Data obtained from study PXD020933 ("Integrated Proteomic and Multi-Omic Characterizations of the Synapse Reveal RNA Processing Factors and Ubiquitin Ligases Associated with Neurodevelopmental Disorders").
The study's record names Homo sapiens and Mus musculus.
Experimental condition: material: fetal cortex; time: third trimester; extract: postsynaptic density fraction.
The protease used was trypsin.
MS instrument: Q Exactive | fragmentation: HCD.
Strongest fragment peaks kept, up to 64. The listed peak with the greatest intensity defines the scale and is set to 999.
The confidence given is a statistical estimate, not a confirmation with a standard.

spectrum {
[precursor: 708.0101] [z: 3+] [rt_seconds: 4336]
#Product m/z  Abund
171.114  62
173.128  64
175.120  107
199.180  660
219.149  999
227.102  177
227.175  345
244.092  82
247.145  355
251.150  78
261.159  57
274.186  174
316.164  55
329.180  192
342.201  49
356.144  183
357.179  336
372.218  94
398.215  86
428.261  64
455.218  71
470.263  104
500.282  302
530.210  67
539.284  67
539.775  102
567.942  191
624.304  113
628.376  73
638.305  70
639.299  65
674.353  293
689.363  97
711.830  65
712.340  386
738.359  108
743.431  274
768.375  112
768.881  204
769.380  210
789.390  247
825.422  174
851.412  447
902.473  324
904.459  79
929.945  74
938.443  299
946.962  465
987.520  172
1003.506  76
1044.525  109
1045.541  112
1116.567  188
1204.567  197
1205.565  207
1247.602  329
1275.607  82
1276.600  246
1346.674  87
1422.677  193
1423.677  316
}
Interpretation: FVSSPEEVMDVIDEGKANR - 0.99
Modified residues: none; Formula: C90H144N24O33S; Calculated mass: 2121.0048 Da; Share of listed intensity explained: 36%; Cleavages seen: 10 of 18; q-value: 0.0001; Observed mass: 2121.008 Da
Peak annotations: 219.149: a2 | 851.412: y15(2+) | 247.145: b2 | 1247.602: y11 | 902.473: y8 | 938.443: y17(2+) | 674.353: y6 | 789.390: y7 | 1116.567: y10 | 356.144: int PEE | 624.304: y11(2+) | 738.359: y13(2+) | 175.120: y1 | 1346.674: y12 | 455.218: int PEEV | 316.164: b3-18
Probably co-isolated: ILGADLIFAC(+57.02)GETEKPEVR [z=3] - 227.175: b2 | 274.186: y2 | 470.263: b5 | 500.282: y4 | 628.376: y5 | 1204.567: y10 | 1275.607: y11 | 1422.677: y12